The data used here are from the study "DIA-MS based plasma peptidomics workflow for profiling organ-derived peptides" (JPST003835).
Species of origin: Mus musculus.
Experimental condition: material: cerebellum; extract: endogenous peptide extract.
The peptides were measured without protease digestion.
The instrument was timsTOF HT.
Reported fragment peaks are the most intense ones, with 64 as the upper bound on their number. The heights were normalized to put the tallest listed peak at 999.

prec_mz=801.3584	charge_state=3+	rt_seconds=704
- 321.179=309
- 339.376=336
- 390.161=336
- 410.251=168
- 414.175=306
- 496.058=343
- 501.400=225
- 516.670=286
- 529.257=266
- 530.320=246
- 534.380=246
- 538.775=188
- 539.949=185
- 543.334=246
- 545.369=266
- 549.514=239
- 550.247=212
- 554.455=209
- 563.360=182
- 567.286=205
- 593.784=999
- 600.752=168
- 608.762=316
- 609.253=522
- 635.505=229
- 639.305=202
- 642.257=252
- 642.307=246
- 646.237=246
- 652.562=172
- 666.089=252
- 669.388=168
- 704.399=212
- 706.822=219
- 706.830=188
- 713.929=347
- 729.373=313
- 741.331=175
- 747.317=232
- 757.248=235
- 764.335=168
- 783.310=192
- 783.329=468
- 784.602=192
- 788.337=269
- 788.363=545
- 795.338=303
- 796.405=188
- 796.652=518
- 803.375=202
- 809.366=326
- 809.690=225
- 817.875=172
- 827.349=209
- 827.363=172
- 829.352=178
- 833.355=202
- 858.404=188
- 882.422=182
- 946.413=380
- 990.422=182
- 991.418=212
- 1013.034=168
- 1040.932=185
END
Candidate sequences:
* LAHYRASEEEPEYGEESRSY (strong)
Formula: C103H148N28O39
Calculated mass: 2401.0458 Da
Bond coverage: 7 of 19
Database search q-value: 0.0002
Source protein: Secretogranin-1 (Chgb, P16014)
Location: 336-355
Species: Mus musculus
Neutral mass: 2401.053 Da
Order not shown by the fragments: L1-H3, Y4-R5, A6-E9, G14-Y20
Labelled peaks: 827.349: y7, 414.175: y7^2, 990.422: y8, 608.762: y10^2, 1040.932: y17^2, 321.179: b5^2, 529.257: b9^2, 593.784: b10^2, 642.307: b11^2, 706.822: b12^2, 788.363: b13^2, 795.338: precursor-H2O^3, 991.418: y8+i